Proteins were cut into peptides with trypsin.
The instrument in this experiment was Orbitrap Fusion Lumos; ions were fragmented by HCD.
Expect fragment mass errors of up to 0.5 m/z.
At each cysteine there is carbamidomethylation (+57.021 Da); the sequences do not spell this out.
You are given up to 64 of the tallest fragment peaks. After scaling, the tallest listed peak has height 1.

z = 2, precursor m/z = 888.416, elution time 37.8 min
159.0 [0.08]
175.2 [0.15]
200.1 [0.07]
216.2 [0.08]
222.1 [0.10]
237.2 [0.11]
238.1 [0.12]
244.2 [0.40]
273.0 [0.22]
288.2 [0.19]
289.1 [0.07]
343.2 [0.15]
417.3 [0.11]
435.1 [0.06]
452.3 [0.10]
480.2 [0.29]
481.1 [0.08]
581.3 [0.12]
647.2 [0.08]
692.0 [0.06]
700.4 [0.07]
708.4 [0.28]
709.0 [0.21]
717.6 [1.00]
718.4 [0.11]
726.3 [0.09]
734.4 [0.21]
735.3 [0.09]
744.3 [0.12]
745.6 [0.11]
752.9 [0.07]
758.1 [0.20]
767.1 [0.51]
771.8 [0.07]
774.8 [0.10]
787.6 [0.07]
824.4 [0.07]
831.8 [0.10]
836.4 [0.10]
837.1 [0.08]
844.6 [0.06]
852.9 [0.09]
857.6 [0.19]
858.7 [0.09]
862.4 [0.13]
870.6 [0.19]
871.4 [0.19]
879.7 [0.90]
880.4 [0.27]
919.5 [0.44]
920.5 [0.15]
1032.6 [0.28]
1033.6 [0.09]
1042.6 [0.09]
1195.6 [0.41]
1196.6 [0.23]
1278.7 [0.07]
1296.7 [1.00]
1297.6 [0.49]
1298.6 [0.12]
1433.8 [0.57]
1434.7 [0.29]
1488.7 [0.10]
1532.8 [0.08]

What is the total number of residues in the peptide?
15 amino acid residues.

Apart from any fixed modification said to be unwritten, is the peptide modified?
Yes, specifically dioxidation on M6.

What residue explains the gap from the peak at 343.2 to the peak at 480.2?
Taking the difference yields 137.0, in agreement with histidine (H), residue mass 137.1.

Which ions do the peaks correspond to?
y1 +R 175.2, y2 +I 288.2, y3 +E 417.3, y6 +STE 734.4, y7 +Q 862.4, y8 +G 919.5, y9 +L 1032.6, y10 +M(+31.99) 1195.6, y11 +T 1296.7, y12 +H 1433.8, y12²⁺ 717.6, y13 +V 1532.8, y13²⁺ 767.1, y14²⁺ +E 831.8, b2 +NE 244.2, b3 +V 343.2, b4 +H 480.2, b5 +T 581.3, b6 +M(+31.99) 744.3, b9 +LGQ 1042.6, b13 1488.7, y7-H2O 844.6, y11-H2O 1278.7, y12-H2O²⁺ 708.4, y13-H2O²⁺ 758.1, b6-H2O 726.3, a2 216.2, a4 452.3, prec-H2O²⁺ 879.7, b4 isotope 481.1, y6 isotope 735.3, y8 isotope 920.5, y9 isotope 1033.6, y10 isotope 1196.6, y11 isotope 1297.6, y12 isotope 1434.7

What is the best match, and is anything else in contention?
* NEVHTM(+31.99)LGQSTEEIR - 0.90

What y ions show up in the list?
y1, y2, y3, y6, y7, y8, y9, y10, y11, y12, y13 and y14.

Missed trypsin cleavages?
Zero missed sites.

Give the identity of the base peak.
That's y11 at m/z 1296.7, in other words the last 11 residues (TMLGQSTEEIR), charge 1+.

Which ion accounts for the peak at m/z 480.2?
That's b4 at m/z 480.2, in other words the first 4 residues (NEVH), charge 1+.